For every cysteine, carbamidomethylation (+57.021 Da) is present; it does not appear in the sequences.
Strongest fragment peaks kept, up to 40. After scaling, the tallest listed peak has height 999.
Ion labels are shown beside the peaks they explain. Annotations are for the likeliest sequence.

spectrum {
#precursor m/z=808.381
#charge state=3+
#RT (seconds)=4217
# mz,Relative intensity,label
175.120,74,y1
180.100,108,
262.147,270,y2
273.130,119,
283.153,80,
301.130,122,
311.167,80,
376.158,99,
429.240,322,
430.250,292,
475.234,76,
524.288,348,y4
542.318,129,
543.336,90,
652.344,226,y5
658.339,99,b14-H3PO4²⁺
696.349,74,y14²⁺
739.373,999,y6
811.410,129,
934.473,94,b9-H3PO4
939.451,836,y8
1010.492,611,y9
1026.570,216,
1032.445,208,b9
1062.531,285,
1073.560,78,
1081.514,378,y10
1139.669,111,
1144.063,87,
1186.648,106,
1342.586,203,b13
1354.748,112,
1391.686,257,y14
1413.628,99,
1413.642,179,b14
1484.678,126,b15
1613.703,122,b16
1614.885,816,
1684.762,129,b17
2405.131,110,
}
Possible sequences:
  LTSES[+79.9663]PTHVPAAAAAEASQYVSR, weak
  LTS[+79.9663]ESPTHVPAAAAAEASQYVSR, very weak
  LT[+79.9663]SESPTHVPAAAAAEASQYVSR, very weak
  LTSESPT[+79.9663]HVPAAAAAEASQYVSR, very weak
Too few site-determining ions to place the modification firmly.
Measured neutral mass: 2422.121 Da

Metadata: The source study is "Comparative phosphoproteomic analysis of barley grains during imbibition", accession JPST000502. Sample details: organism: Hordeum vulgare; strain: Golden Promise; material: embryo; extract: phosphopeptide enrichment (HAMMOC, titania). Protein cleavage by trypsin. Mass spectrometer: TripleTOF 5600.